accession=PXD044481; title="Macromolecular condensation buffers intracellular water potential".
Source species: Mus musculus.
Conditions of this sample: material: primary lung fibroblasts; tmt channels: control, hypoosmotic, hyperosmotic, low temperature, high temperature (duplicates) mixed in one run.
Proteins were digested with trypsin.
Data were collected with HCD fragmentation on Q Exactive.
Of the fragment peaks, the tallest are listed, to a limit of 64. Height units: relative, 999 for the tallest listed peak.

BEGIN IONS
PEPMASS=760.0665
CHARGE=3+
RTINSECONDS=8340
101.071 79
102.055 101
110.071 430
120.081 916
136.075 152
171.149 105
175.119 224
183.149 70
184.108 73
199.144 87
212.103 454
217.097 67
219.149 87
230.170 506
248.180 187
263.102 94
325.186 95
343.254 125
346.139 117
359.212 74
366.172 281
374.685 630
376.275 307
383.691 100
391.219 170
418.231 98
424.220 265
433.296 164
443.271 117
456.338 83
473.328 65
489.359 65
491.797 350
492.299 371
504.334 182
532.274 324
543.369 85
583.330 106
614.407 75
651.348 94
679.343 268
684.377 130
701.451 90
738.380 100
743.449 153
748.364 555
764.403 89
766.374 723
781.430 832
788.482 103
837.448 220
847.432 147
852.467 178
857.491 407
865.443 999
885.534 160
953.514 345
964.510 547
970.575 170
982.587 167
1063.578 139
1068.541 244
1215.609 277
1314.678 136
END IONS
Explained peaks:
865.443: b(6)
120.081: Imm-F
781.430: y(7)
766.374: b(5)
748.364: b(5)-H2O
964.510: b(7)
230.170: intact tag
110.071: Imm-H
953.514: y(9)
532.274: b(3)
1215.609: y(11)
679.343: b(4)
1068.541: y(10)
175.119: y(1)
837.448: a(6)
852.467: y(8)
391.219: y(7)²⁺
847.432: b(6)-H2O
1063.578: b(8)
1314.678: y(12)
684.377: y(6)
583.330: y(5)
171.149: int(VV-CO)
738.380: a(5)
418.231: b(2)
263.102: int(FD)
651.348: a(4)
764.403: y(7)-NH3
199.144: int(VV)
Assignment: (tmt)-GMNFSVVVFDTAPTGHTLR
Conf.: high, 99%
Runners-up: none found
Theoretical neutral mass: 2277.1779 Da
Precursor mass error: -0.1 ppm
Explained intensity: 60%
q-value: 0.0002
Source protein: ATPase GET3 (Get3, O54984)
Species: Mus musculus
Stretches of unproven order: G1-M2, G15-L18
Likely co-fragmented peptide: (tmt)-ILSAENIPNLPPGGGLAGK(tmt) (3+), giving y(1) 376.275, y(2) 433.296, b(2) 456.338, y(3) 504.334, b(3) 543.369, b(4) 614.407, b(5) 743.449, y(7) 788.482, b(6) 857.491, y(8) 885.534, b(7) 970.575, y(9) 982.587